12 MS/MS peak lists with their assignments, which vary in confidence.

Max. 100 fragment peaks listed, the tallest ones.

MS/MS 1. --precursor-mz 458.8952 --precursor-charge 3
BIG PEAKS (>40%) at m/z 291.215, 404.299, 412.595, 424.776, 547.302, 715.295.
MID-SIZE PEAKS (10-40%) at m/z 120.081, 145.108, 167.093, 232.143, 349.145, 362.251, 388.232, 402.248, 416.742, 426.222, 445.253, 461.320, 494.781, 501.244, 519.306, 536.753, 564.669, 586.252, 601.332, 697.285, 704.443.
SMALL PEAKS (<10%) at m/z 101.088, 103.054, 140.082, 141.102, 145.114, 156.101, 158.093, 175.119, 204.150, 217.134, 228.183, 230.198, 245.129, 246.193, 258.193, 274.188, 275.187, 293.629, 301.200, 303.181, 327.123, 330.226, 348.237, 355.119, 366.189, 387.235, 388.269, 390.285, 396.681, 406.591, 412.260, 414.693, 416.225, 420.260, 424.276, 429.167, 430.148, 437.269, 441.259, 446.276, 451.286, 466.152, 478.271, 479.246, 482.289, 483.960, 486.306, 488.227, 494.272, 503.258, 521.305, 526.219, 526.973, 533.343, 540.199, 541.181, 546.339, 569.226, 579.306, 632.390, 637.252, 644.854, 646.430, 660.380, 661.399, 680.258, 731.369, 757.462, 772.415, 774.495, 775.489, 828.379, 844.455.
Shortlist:
1. [iTRAQ4plex]-SAPFIEC[Carbamidomethyl]H[Carbamidomethyl]GR: medium, 75%
Matched peaks: {"175.119": "y1", "426.222": "y3", "586.252": "y4", "293.629": "y4^2+", "715.295": "y5", "828.379": "y6", "414.693": "y6^2+", "488.227": "y7^2+", "536.753": "y8^2+", "232.143": "b1", "303.181": "b2", "547.302": "b4", "660.380": "b5", "158.093": "y1-NH3", "569.226": "y4-NH3", "697.285": "y5-H2O", "349.145": "y5-H2O^2+", "204.150": "a1", "275.187": "a2", "519.306": "a4", "632.390": "a5", "541.181": "int. EC[Carbamidomethyl]H[Carbamidomethyl]G", "120.081": "F immonium", "145.108": "whole tag"}

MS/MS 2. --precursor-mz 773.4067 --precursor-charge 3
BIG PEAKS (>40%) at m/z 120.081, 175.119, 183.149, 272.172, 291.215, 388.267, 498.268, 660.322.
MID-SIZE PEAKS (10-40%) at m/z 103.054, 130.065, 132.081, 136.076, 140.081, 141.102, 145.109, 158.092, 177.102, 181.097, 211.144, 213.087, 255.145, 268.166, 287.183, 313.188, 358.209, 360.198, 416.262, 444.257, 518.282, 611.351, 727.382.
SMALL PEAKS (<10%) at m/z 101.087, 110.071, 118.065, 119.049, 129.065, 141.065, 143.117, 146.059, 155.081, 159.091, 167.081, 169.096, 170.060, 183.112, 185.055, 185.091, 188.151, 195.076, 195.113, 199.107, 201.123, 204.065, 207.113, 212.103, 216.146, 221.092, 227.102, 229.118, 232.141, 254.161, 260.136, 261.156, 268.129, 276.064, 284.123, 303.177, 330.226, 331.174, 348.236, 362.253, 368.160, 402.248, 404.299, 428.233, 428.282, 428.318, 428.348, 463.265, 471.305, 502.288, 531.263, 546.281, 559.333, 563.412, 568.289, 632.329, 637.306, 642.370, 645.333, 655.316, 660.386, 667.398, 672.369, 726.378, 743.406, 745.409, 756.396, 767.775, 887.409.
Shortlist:
1. [iTRAQ4plex]-SAGWNIPIGLLYC[Carbamidomethyl]DLPEPR isolated at M+3: high, 99%
Formula: C103[13C]3H163N26[15N]O29S
Order taken from the database: I6-C13, P16-E17
Matched peaks: {"175.119": "y1", "272.172": "y2", "498.268": "y4", "611.351": "y5", "726.378": "y6", "232.141": "b1", "303.177": "b2", "360.198": "b3", "546.281": "b4", "660.322": "b5", "158.092": "y1-NH3", "254.161": "y2-H2O", "255.145": "y2-NH3", "518.282": "a4", "632.329": "a5", "268.166": "int. PIG", "136.076": "Y immonium", "159.091": "W immonium", "145.109": "whole tag", "727.382": "y6 isotope"}

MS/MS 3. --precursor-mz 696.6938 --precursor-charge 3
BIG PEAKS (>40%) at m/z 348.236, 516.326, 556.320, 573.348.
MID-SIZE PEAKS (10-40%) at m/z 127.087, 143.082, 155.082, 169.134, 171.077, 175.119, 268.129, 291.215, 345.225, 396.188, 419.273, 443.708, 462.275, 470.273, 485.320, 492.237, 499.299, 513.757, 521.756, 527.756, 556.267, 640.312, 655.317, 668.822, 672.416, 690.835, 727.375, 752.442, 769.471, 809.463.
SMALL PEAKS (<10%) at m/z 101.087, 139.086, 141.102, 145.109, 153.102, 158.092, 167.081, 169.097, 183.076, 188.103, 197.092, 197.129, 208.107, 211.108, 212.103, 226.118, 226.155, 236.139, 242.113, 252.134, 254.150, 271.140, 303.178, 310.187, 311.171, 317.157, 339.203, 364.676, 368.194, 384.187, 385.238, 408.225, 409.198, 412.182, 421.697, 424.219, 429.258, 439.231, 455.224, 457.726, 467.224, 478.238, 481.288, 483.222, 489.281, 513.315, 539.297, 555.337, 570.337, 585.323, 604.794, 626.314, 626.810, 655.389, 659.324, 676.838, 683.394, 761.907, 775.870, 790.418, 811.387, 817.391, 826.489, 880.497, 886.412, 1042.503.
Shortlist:
1. [iTRAQ4plex]-SGD[Dehydrated]RGETGPAGPAGPVGPVGAR: low, 40%
2. [iTRAQ4plex]-SGDRGE[Dehydrated]TGPAGPAGPVGPVGAR: very low, 30%
3. [iTRAQ4plex]-S[Dehydrated]GDRGETGPAGPAGPVGPVGAR: very low, 15%
Matched peaks (best match): {"175.119": "y1", "303.178": "y3", "499.299": "y5", "556.320": "y6", "655.389": "y7", "752.442": "y8", "809.463": "y9", "880.497": "y10", "489.281": "y11^2+", "364.676": "b6^2+", "886.412": "b8", "443.708": "b8^2+", "492.237": "b9^2+", "527.756": "b10^2+", "556.267": "b11^2+", "604.794": "b12^2+", "640.312": "b13^2+", "668.822": "b14^2+", "158.092": "y1-NH3", "539.297": "y6-NH3", "811.387": "b7-H2O", "226.118": "int. GPA", "254.150": "int. GPV", "311.171": "int. GPVG", "145.109": "whole tag"}

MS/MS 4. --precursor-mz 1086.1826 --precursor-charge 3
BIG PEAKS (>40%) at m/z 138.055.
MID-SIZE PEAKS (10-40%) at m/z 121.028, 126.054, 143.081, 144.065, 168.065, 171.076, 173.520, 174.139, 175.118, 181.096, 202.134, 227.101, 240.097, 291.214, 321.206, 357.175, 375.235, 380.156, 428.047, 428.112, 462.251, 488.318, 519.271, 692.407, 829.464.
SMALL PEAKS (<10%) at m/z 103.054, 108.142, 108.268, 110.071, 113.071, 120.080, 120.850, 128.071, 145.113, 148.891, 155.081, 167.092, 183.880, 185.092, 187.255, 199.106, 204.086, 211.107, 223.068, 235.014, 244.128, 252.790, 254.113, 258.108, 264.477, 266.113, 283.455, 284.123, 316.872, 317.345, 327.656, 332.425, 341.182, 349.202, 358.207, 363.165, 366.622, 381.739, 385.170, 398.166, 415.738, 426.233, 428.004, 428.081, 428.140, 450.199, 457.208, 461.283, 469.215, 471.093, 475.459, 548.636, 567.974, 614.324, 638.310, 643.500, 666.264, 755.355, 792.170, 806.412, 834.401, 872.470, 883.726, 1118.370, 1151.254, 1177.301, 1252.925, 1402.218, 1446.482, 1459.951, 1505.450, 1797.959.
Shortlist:
1. [iTRAQ4plex]-GFP[Oxidation]GP[Oxidation]P[Oxidation]GPDGLP[Oxidation]GSM[Oxidation]GP[Oxidation]P[Oxidation]GTPSVDHGFLVTR: very low, 10%
2. [iTRAQ4plex]-GFP[Oxidation]GPP[Oxidation]GP[Oxidation]DGLP[Oxidation]GSM[Oxidation]GP[Oxidation]P[Oxidation]GTPSVDHGFLVTR: very low, 10%
3. [iTRAQ4plex]-GFP[Oxidation]GP[Oxidation]P[Oxidation]GP[Oxidation]DGLP[Oxidation]GSMGP[Oxidation]P[Oxidation]GTPSVDHGFLVTR: very low, 5%
Matched peaks (best match): {"175.118": "y1", "375.235": "y3", "488.318": "y4", "692.407": "y6", "829.464": "y7", "614.324": "y11^2+", "806.412": "y15^2+", "202.134": "b1", "349.202": "b2", "462.251": "b3", "519.271": "b4", "358.207": "y3-NH3", "174.139": "a1", "321.206": "a2", "240.097": "int. P[Oxidation]GS-H2O", "258.108": "int. P[Oxidation]GS", "284.123": "int. P[Oxidation]GP[Oxidation]", "341.182": "int. GLP[Oxidation]G", "385.170": "int. P[Oxidation]P[Oxidation]GT", "110.071": "H immonium", "120.080": "F immonium"}

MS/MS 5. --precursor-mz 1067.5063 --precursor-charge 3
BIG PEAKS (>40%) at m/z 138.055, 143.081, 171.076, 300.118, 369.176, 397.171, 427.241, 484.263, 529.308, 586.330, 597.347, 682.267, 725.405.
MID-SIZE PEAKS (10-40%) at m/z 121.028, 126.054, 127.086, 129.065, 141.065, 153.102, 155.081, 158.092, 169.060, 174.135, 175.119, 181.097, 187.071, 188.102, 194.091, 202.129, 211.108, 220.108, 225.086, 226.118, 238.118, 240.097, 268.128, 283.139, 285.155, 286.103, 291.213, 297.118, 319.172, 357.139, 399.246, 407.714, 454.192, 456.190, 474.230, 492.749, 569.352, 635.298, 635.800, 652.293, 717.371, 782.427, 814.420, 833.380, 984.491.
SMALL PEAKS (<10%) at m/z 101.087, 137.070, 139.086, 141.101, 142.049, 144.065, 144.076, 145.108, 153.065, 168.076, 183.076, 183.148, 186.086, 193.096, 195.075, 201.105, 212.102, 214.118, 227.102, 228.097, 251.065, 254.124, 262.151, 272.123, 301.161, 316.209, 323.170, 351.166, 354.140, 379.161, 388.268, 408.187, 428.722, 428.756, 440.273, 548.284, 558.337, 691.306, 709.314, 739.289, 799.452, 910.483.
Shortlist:
1. [iTRAQ4plex]-GPQGLQGQQGGAGPTGPP[Oxidation]GEP[Oxidation]GDP[Oxidation]GPMGPIGSR: medium, 70%
Matched peaks: {"175.119": "y1", "262.151": "y2", "319.172": "y3", "529.308": "y5", "586.330": "y6", "717.371": "y7", "814.420": "y8", "407.714": "y8^2+", "984.491": "y10", "492.749": "y10^2+", "635.298": "y13^2+", "833.380": "y17^2+", "202.129": "b1", "427.241": "b3", "484.263": "b4", "597.347": "b5", "725.405": "b6", "782.427": "b7", "910.483": "b8", "158.092": "y1-NH3", "301.161": "y3-H2O", "285.155": "y6-NH3^2+", "691.306": "y14-NH3^2+", "174.135": "a1", "399.246": "a3", "569.352": "a5", "127.086": "int. GP-CO", "129.065": "int. GA", "143.081": "int. P[Oxidation]G-CO", "155.081": "int. GP", "169.060": "int. GE-H2O", "171.076": "int. P[Oxidation]G", "186.086": "int. QG", "187.071": "int. GE", "211.108": "int. PP[Oxidation]", "226.118": "int. PQ", "268.128": "int. GPP[Oxidation]", "283.139": "int. PQG", "286.103": "int. P[Oxidation]GD", "300.118": "int. P[Oxidation]GE", "357.139": "int. GEP[Oxidation]G", "369.176": "int. TGPP[Oxidation]", "397.171": "int. PP[Oxidation]GE", "456.190": "int. P[Oxidation]GPMG", "145.108": "whole tag", "635.800": "y13^2+ isotope"}

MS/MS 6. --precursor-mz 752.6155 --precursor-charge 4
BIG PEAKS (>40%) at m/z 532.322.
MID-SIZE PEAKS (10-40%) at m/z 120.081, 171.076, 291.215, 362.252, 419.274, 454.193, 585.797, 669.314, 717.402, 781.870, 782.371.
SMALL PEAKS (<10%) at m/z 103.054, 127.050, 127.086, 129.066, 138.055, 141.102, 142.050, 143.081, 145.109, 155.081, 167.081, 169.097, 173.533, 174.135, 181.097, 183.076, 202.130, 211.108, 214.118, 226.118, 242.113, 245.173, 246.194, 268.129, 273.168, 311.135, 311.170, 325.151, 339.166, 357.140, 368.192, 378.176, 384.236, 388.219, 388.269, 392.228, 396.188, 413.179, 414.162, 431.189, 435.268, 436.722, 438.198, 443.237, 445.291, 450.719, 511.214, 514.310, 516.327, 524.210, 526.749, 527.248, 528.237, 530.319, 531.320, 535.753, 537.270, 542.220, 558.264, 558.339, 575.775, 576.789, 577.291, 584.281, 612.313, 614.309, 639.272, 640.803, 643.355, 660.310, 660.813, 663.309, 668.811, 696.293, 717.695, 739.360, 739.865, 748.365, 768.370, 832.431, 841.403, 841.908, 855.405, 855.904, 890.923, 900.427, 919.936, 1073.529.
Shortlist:
1. [iTRAQ4plex]-GAP[Oxidation]GDRGEP[Oxidation]GPP[Oxidation]GPAGFAGPP[Oxidation]GADGQP[Oxidation]GAK[iTRAQ4plex]: medium, 70%
Matched peaks: {"291.215": "y1", "362.252": "y2", "419.274": "y3", "532.322": "y4", "717.402": "y6", "832.431": "y7", "1073.529": "y10", "537.270": "y10^2+", "585.797": "y11^2+", "614.309": "y12^2+", "202.130": "b1", "273.168": "b2", "443.237": "b4", "558.264": "b5", "900.427": "b8", "450.719": "b8^2+", "535.753": "b10^2+", "584.281": "b11^2+", "640.803": "b12^2+", "669.314": "b13^2+", "781.870": "b16^2+", "855.405": "b17^2+", "890.923": "b18^2+", "514.310": "y4-H2O", "643.355": "y5-NH3", "576.789": "y11-H2O^2+", "526.749": "b10-H2O^2+", "660.310": "b13-H2O^2+", "174.135": "a1", "245.173": "a2", "748.365": "p-NH3^4+", "127.086": "int. GP-CO", "129.066": "int. AG", "141.102": "int. PA-CO", "143.081": "int. P[Oxidation]G-CO", "155.081": "int. GP", "169.097": "int. PA", "171.076": "int. P[Oxidation]G", "211.108": "int. PP[Oxidation]", "214.118": "int. QP[Oxidation]-CO", "226.118": "int. GPA", "242.113": "int. QP[Oxidation]", "268.129": "int. P[Oxidation]GP", "325.151": "int. GPP[Oxidation]G", "339.166": "int. P[Oxidation]GPA", "357.140": "int. AP[Oxidation]GD", "396.188": "int. P[Oxidation]GPAG", "414.162": "int. DGQP[Oxidation]", "438.198": "int. P[Oxidation]GPP[Oxidation]G", "454.193": "int. PP[Oxidation]GAD", "511.214": "int. PP[Oxidation]GADG", "542.220": "int. P[Oxidation]GADGQ", "120.081": "F immonium", "145.109": "whole tag", "527.248": "b10-H2O^2+ isotope", "660.813": "b13-H2O^2+ isotope", "782.371": "b16^2+ isotope"}

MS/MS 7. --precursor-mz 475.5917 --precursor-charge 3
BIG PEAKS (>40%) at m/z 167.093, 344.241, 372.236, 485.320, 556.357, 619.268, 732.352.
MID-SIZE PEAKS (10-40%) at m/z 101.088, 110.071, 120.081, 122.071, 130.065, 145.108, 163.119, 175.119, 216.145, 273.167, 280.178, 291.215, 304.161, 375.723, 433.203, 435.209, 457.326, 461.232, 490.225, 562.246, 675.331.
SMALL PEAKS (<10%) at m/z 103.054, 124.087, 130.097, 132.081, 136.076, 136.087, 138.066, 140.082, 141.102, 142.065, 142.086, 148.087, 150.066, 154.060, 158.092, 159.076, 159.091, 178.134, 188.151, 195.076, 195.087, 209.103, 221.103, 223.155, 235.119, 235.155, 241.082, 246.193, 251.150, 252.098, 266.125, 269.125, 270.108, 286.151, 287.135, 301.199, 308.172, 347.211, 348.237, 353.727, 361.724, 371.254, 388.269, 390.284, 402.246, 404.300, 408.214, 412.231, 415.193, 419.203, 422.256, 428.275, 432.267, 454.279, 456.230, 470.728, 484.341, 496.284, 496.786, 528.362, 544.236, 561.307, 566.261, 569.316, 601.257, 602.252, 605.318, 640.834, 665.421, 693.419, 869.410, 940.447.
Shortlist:
1. [iTRAQ4plex]-AGVLAHLE[Carbamidomethyl]EER: medium, 65%
2. [iTRAQ4plex]-AGVLAH[Carbamidomethyl]LEEER: very low, 10%
Matched peaks (best match): {"175.119": "y1", "304.161": "y2", "433.203": "y3", "619.268": "y4", "732.352": "y5", "869.410": "y6", "435.209": "y6^2+", "940.447": "y7", "470.728": "y7^2+", "605.318": "y10^2+", "216.145": "b1", "273.167": "b2", "372.236": "b3", "485.320": "b4", "556.357": "b5", "693.419": "b6", "347.211": "b6^2+", "496.786": "b8^2+", "561.307": "b9^2+", "158.092": "y1-NH3", "286.151": "y2-H2O", "287.135": "y2-NH3", "415.193": "y3-H2O", "601.257": "y4-H2O", "188.151": "a1", "344.241": "a3", "457.326": "a4", "528.362": "a5", "665.421": "a6", "209.103": "int. AH", "223.155": "int. HL-CO", "251.150": "int. HL", "566.261": "int. HLE[Carbamidomethyl]E", "110.071": "H immonium", "145.108": "whole tag"}

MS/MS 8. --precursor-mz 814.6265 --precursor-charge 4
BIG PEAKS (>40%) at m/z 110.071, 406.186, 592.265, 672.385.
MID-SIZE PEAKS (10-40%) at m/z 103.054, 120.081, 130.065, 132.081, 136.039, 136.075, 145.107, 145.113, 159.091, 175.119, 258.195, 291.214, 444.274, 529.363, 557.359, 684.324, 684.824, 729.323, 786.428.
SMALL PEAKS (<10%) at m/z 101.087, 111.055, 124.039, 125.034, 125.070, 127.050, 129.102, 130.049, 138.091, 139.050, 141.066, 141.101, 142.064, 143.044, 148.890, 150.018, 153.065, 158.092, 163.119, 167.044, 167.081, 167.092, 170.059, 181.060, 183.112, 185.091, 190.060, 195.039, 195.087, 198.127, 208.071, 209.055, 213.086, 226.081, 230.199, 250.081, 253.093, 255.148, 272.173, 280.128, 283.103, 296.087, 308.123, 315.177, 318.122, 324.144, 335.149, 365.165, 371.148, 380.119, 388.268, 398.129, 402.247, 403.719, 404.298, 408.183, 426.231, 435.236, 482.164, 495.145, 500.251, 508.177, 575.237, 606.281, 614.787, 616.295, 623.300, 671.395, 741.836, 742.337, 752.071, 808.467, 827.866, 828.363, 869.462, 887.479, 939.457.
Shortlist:
1. [iTRAQ4plex]-LWLDNTENDLNQGDDHGFSPLHWAC[Carbamidomethyl]R isolated at M+1: high, 98%
Formula: C139[13C]3H204N41[15N]O45S
Order taken from the database: E7-Q12, G13-D14, H16-S19, P20-L21
Matched peaks: {"175.119": "y1", "335.149": "y2", "406.186": "y3", "592.265": "y4", "729.323": "y5", "365.165": "y5^2+", "939.457": "y7", "684.324": "y11^2+", "741.836": "y12^2+", "827.866": "y14^2+", "258.195": "b1", "444.274": "b2", "557.359": "b3", "672.385": "b4", "786.428": "b5", "887.479": "b6", "158.092": "y1-NH3", "318.122": "y2-NH3", "195.087": "y3-NH3^2+", "575.237": "y4-NH3", "869.462": "b6-H2O", "230.199": "a1", "529.363": "a3", "167.081": "int. SP-H2O", "185.091": "int. SP", "253.093": "int. DH", "324.144": "int. HW", "435.236": "int. SPLH", "110.071": "H immonium", "120.081": "F immonium", "159.091": "W immonium", "684.824": "y11^2+ isotope", "742.337": "y12^2+ isotope", "828.363": "y14^2+ isotope"}

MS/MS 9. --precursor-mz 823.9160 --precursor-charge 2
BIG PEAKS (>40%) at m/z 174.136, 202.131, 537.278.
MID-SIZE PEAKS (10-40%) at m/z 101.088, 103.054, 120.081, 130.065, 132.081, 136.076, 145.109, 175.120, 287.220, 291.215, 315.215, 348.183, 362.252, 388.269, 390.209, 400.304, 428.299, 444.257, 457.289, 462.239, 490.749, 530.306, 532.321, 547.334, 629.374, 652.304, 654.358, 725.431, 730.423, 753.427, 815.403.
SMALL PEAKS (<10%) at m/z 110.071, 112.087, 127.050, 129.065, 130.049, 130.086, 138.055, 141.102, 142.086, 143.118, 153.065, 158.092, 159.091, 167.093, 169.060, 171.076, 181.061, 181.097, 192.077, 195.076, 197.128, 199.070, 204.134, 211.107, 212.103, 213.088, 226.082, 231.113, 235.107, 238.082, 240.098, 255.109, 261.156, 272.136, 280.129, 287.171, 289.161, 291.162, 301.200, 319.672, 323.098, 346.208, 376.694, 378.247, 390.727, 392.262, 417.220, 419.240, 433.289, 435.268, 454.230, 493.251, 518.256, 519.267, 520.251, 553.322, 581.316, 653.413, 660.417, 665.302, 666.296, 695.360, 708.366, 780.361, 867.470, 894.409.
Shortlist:
1. [iTRAQ4plex]-GLID[Dehydrated]EVNQDFTNR: low, 50%
2. [iTRAQ4plex]-GLIDE[Dehydrated]VNQDFTNR: low, 40%
Matched peaks (best match): {"175.120": "y1", "289.161": "y2", "390.209": "y3", "537.278": "y4", "652.304": "y5", "780.361": "y6", "894.409": "y7", "202.131": "b1", "315.215": "b2", "428.299": "b3", "654.358": "b5", "753.427": "b6", "867.470": "b7", "158.092": "y1-NH3", "272.136": "y2-NH3", "519.267": "y4-H2O", "520.251": "y4-NH3", "174.136": "a1", "287.220": "a2", "400.304": "a3", "725.431": "a6", "815.403": "p-NH3^2+", "211.107": "int. ID[Dehydrated]", "112.087": "R-NH3 immonium", "120.081": "F immonium", "145.109": "whole tag"}

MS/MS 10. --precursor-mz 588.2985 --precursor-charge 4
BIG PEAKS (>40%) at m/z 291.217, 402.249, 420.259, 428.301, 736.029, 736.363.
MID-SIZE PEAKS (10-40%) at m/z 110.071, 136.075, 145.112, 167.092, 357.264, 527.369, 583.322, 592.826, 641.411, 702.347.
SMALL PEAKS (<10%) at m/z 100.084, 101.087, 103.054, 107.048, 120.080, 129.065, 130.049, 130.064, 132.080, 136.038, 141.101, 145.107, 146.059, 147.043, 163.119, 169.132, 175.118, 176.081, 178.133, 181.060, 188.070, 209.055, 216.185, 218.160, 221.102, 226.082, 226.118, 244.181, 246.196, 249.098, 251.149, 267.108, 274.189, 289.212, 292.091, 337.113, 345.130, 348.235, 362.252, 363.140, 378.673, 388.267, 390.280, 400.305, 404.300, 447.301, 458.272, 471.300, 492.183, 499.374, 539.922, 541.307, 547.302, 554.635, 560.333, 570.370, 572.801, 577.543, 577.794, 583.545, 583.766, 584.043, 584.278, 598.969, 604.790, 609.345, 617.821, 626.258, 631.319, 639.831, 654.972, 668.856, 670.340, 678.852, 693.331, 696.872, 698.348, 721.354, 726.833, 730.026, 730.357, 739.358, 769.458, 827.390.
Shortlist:
1. [iTRAQ4plex]-VLAVNQENEHLMEDYEK[iTRAQ4plex] isolated at M+1: high, 98%
Formula: C96[13C]6H161N25[15N]2O34S
Order taken from the database: E7-E9, L11-M12
Matched peaks: {"291.217": "y1", "420.259": "y2", "583.322": "y3", "698.348": "y4", "827.390": "y5", "604.790": "y8^2+", "244.181": "b1", "357.264": "b2", "428.301": "b3", "527.369": "b4", "641.411": "b5", "769.458": "b6", "639.831": "b10^2+", "274.189": "y1-NH3", "402.249": "y2-H2O", "631.319": "b10-NH3^2+", "216.185": "a1", "400.305": "a3", "499.374": "a4", "583.545": "p-H2O^4+", "249.098": "int. EH-H2O", "251.149": "int. HL", "267.108": "int. EH", "110.071": "H immonium", "136.075": "Y immonium"}

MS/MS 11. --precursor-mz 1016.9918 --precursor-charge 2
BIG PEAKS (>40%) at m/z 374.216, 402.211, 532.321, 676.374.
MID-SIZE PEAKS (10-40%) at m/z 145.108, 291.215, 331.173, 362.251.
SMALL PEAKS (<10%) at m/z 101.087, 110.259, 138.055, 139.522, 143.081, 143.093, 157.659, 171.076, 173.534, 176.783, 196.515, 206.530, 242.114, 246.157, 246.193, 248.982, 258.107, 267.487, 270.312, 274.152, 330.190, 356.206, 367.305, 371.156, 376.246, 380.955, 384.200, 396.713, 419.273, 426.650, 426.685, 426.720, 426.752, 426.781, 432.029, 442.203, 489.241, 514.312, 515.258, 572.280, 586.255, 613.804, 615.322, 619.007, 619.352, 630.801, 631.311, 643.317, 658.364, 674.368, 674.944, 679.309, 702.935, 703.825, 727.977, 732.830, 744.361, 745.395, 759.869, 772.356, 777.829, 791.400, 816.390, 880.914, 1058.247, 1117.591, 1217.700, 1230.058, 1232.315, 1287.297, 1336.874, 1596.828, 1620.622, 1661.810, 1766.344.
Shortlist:
1. [iTRAQ4plex]-EGAP[Oxidation]GAEGSP[Oxidation]GRDGSP[Oxidation]GAK[iTRAQ4plex]: medium, 75%
Matched peaks: {"291.215": "y1", "362.251": "y2", "419.273": "y3", "532.321": "y4", "619.352": "y5", "676.374": "y6", "791.400": "y7", "631.311": "y12^2+", "759.869": "y15^2+", "816.390": "y16^2+", "274.152": "b1", "331.173": "b2", "402.211": "b3", "515.258": "b4", "572.280": "b5", "643.317": "b6", "772.356": "b7", "679.309": "b13^2+", "514.312": "y4-H2O", "658.364": "y6-H2O", "384.200": "b3-H2O", "246.157": "a1", "374.216": "a3", "615.322": "a6", "744.361": "a7", "143.081": "int. P[Oxidation]G-CO", "171.076": "int. P[Oxidation]G", "242.114": "int. GAP[Oxidation]", "258.107": "int. GAE", "371.156": "int. P[Oxidation]GAE", "442.203": "int. P[Oxidation]GRD", "586.255": "int. P[Oxidation]GRDGS", "145.108": "whole tag"}

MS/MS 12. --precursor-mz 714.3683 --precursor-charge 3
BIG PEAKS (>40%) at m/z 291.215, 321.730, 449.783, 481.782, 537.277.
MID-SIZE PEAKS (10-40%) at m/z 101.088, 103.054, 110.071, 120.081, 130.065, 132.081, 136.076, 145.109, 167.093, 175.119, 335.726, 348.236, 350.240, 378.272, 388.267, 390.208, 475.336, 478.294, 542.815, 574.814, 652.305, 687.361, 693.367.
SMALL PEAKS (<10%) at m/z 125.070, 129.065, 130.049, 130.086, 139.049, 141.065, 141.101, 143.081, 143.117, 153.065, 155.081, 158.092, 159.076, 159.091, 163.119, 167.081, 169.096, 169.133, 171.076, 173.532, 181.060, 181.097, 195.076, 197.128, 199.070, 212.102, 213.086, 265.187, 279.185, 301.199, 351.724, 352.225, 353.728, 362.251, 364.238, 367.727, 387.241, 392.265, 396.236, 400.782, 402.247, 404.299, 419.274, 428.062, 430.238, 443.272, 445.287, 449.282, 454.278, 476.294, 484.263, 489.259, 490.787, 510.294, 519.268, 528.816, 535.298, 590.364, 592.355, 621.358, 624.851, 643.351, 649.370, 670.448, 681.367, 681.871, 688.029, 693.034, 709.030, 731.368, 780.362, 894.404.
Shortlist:
1. [iTRAQ4plex]-M[Oxidation]K[iTRAQ4plex]GLIDE[Carbamidomethyl]VNQDFTNR: medium, 65%
2. [iTRAQ4plex]-M[Oxidation]K[iTRAQ4plex]GLID[Carbamidomethyl]EVNQDFTNR: very low, 5%
Matched peaks (best match): {"175.119": "y1", "390.208": "y3", "537.277": "y4", "652.305": "y5", "780.362": "y6", "894.404": "y7", "621.358": "b3", "367.727": "b4^2+", "481.782": "b6^2+", "574.814": "b7^2+", "681.367": "b9^2+", "158.092": "y1-NH3", "519.268": "y4-H2O", "670.448": "b4-CH4SO", "693.034": "p-CH4SO^3+", "120.081": "F immonium", "145.109": "whole tag", "681.871": "b9^2+ isotope", "693.367": "p-CH4SO^3+ isotope"}

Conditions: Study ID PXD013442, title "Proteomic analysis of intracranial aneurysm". The biological material was derived from Homo sapiens. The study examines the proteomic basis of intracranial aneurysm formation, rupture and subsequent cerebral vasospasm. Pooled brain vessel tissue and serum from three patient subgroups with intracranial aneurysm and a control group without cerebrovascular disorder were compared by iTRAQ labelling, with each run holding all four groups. Sample conditions: material: brain vessel tissue; groups in itraq mix: control and three intracranial aneurysm subgroups (pooled). The protease used was trypsin. Spectra were acquired by HCD fragmentation; the instrument was LTQ Orbitrap.